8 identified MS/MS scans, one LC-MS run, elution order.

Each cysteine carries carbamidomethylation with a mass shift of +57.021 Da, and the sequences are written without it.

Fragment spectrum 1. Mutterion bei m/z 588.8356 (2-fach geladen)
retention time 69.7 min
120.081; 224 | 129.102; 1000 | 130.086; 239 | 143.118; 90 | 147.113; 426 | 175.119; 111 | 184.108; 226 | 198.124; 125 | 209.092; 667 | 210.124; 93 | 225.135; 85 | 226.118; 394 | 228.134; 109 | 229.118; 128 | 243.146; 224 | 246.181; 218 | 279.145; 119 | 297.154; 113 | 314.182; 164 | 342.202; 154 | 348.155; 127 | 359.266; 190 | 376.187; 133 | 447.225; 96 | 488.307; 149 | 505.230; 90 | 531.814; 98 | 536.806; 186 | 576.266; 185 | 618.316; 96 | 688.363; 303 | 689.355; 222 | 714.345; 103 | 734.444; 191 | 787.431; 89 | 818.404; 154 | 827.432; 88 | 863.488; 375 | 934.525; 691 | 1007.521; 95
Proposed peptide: NKAEFVELVK, 0.99
Interpreted peaks:
mz,ion
120.081,immonium F
129.102,y1-H2O
130.086,y1-NH3
147.113,y1
225.135,b2-H2O
226.118,b2-NH3
229.118,int VE
243.146,b2
246.181,y2
297.154,b3-NH3
314.182,b3
342.202,int VEL
348.155,int AEF
359.266,y3
376.187,int EFV
447.225,int AEFV
488.307,y4
505.230,int EFVE
531.814,y9^2+
734.444,y6
818.404,b7
863.488,y7
934.525,y8
Another precursor seems to contribute: GIGYVPSESIR/2 at m/z 589.32, with y1 175.119, b3 228.134, y6 688.363, y7 787.431, y9 1007.521

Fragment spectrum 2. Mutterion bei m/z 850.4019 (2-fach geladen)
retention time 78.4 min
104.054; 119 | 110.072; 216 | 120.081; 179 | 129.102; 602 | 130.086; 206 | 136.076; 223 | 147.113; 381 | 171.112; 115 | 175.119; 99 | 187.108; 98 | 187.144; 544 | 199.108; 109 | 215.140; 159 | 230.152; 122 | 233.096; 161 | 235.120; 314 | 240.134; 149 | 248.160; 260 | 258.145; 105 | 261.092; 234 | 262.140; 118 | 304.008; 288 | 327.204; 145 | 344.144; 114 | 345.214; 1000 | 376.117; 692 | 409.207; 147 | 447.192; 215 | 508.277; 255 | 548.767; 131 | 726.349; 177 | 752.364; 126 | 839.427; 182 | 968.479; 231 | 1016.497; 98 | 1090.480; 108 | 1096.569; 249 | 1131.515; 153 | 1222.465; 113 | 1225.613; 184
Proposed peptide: MEDVEKELSMYPTK, 0.99
Interpreted peaks:
mz,ion
104.054,immonium M
129.102,y1-H2O
130.086,y1-NH3
136.076,immonium Y
147.113,y1
171.112,int PT-CO
199.108,int PT
230.152,y2-H2O
233.096,a2
240.134,int EK-H2O
248.160,y2
258.145,int EK
261.092,b2
327.204,y3-H2O
344.144,int EDV
345.214,y3
376.117,b3
508.277,y4
726.349,y6
839.427,y7
968.479,y8
1096.569,y9
1225.613,y10

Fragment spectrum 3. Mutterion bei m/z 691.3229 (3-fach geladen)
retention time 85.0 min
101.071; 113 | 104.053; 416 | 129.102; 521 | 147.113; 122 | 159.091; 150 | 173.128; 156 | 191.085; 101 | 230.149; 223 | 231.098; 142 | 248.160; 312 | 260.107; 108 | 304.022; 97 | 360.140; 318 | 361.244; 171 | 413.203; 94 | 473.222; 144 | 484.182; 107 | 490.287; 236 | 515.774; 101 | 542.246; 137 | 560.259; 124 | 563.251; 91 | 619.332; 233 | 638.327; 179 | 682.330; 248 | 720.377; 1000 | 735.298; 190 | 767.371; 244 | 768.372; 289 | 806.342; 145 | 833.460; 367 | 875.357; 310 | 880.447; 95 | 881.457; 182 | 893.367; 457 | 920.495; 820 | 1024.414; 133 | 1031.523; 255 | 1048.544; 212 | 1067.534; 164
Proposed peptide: TKSDMGDASMQSITEEITK, 0.99
Interpreted peaks:
mz,ion
101.071,immonium Q
104.053,immonium M
129.102,y1-H2O
147.113,y1
230.149,b2
231.098,int TE
248.160,y2
260.107,int MQ
360.140,int TEE
361.244,y3
473.222,int ITEE
490.287,y4
515.774,y9-H2O^2+
563.251,b5
619.332,y5
720.377,y6
735.298,b7
806.342,b8
833.460,y7
875.357,b9-H2O
893.367,b9
920.495,y8
1024.414,b10
1031.523,y9-NH3
1048.544,y9

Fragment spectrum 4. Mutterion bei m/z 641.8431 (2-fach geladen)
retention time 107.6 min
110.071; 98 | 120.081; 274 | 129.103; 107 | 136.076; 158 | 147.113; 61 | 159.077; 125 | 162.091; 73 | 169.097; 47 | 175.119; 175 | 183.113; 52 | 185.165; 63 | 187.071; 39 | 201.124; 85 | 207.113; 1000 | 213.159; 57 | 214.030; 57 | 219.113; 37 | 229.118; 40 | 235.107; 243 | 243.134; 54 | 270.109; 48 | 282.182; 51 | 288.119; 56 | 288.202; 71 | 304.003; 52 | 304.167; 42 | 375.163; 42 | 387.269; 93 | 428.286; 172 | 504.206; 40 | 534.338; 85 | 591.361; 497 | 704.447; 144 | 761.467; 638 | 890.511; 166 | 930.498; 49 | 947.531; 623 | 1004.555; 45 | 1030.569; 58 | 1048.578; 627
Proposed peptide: SFTGEGLGFVIR, 0.99
Interpreted peaks:
mz,ion
120.081,immonium F
159.077,int TG
175.119,y1
185.165,int VI-CO
187.071,int GE
207.113,a2
213.159,int VI
235.107,b2
270.109,int TGE-H2O
288.119,int TGE
288.202,y2
304.167,int GFV
375.163,b4-H2O
387.269,y3
504.206,b5-H2O
534.338,y4
591.361,y5
704.447,y6
761.467,y7
890.511,y8
930.498,y9-NH3
947.531,y9
1030.569,y10-H2O
1048.578,y10

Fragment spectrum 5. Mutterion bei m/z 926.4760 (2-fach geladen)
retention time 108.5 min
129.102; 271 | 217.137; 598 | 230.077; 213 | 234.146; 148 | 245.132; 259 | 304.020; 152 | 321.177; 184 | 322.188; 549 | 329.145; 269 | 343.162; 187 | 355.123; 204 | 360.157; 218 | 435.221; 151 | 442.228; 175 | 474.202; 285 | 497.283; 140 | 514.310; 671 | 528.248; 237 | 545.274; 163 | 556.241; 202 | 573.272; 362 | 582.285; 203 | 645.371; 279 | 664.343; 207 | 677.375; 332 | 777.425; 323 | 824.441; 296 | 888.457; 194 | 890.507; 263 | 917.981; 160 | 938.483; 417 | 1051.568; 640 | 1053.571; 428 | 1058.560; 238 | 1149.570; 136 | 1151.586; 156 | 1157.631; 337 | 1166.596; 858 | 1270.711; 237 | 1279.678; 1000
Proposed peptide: MLDNVIDLNFYPNRK, 0.99
Interpreted peaks:
mz,ion
129.102,y1-H2O
217.137,a2
230.077,int DN
245.132,b2
329.145,int DNV
343.162,int LDN
360.157,b3
442.228,int LDNV
474.202,b4
497.283,y4-NH3
514.310,y4
545.274,a5
556.241,b5-NH3
573.272,b5
677.375,y5
824.441,y6
938.483,y7
1051.568,y8
1149.570,y9-NH3
1166.596,y9
1279.678,y10

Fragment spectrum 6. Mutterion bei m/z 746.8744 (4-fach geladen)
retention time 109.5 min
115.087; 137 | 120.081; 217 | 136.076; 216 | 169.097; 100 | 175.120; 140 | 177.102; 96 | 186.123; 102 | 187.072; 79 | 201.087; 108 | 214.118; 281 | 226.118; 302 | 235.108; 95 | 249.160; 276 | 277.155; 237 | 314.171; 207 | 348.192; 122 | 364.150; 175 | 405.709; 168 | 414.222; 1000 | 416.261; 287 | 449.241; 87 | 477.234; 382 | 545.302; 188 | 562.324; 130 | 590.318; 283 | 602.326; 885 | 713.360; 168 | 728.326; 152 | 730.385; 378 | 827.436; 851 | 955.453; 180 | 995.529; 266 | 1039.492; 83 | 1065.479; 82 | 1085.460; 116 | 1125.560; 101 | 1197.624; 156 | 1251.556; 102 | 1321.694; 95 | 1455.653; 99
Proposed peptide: IYAELIGFGESGDANHITTPAPQGEGALR, 0.90
Interpreted peaks:
mz,ion
120.081,immonium F
136.076,immonium Y
169.097,int PA
175.120,y1
187.072,int GE
201.087,int AE
226.118,int PQ
235.108,int YA
249.160,a2
277.155,b2
314.171,int AEL
348.192,b3
364.150,int YAE
405.709,y8-NH3^2+
414.222,y8^2+
416.261,y4
449.241,a4
477.234,b4
545.302,y5
562.324,a5
590.318,b5
602.326,y6
713.360,y7-NH3
730.385,y7
827.436,y8
995.529,y10
1039.492,y21^2+
1197.624,y12

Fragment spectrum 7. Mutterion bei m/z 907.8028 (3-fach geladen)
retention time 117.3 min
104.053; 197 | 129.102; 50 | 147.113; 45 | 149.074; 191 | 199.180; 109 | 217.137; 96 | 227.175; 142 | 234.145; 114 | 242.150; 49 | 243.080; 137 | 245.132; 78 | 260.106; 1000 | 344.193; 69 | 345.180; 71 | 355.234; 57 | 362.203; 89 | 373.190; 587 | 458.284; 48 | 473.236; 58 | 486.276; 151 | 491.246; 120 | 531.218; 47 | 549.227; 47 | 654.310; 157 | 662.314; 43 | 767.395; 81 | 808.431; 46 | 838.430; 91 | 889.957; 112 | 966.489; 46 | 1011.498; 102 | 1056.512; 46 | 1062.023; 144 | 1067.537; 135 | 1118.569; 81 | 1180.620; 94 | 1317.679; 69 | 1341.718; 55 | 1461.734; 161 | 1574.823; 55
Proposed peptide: MQILITGADGFIGSHLTQALYEQSK, 0.99
Interpreted peaks:
mz,ion
104.053,immonium M
129.102,y1-H2O
147.113,y1
199.180,int IL-CO
227.175,int IL
234.145,y2
242.150,int QI
243.080,b2-NH3
260.106,b2
344.193,y3-H2O
345.180,y3-NH3
355.234,int QIL
362.203,y3
373.190,b3
473.236,y4-H2O
486.276,b4
491.246,y4
654.310,y5
767.395,y6
838.430,y7
889.957,y16^2+
966.489,y8
1011.498,y19^2+
1062.023,y20^2+
1067.537,y9
1118.569,y21^2+
1180.620,y10
1317.679,b13
1461.734,y13
1574.823,y14

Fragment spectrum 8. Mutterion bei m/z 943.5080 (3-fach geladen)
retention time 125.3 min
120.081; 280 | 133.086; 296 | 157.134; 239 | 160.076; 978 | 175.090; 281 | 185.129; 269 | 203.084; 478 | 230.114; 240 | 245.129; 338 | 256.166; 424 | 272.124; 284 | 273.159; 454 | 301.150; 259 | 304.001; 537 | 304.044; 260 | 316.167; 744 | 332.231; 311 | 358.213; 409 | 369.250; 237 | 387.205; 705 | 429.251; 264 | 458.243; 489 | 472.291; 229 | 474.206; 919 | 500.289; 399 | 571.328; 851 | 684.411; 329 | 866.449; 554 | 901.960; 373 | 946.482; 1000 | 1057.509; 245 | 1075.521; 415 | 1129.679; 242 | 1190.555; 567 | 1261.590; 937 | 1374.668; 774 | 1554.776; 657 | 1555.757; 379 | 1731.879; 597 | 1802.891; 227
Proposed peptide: AMIALALLTQAPFIIADEPSSDLDKGK, 0.99
Interpreted peaks:
mz,ion
120.081,immonium F
157.134,int IA-CO
175.090,a2
185.129,int IA
203.084,b2
230.114,int TQ
245.129,int MI
256.166,int ALA
272.124,int PSS
301.150,int TQA
316.167,b3
332.231,y3
358.213,int PFI
369.250,int IALA
387.205,b4
429.251,y4-H2O
472.291,a5
500.289,b5
571.328,b6
684.411,b7
866.449,y16^2+
901.960,y17^2+
946.482,y9
1057.509,y10-H2O
1075.521,y10
1190.555,y11
1261.590,y12
1374.668,y13
1731.879,y16
1802.891,y17

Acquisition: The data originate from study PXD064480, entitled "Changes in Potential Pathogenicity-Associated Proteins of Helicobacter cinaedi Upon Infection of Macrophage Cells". Sample from Helicobacter cinaedi CCUG 18818 = ATCC BAA-847. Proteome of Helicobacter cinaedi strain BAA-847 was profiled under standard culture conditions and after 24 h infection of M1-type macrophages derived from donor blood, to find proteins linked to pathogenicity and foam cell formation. Protein digestion was performed with trypsin. For these measurements the instrument was Q Exactive HF.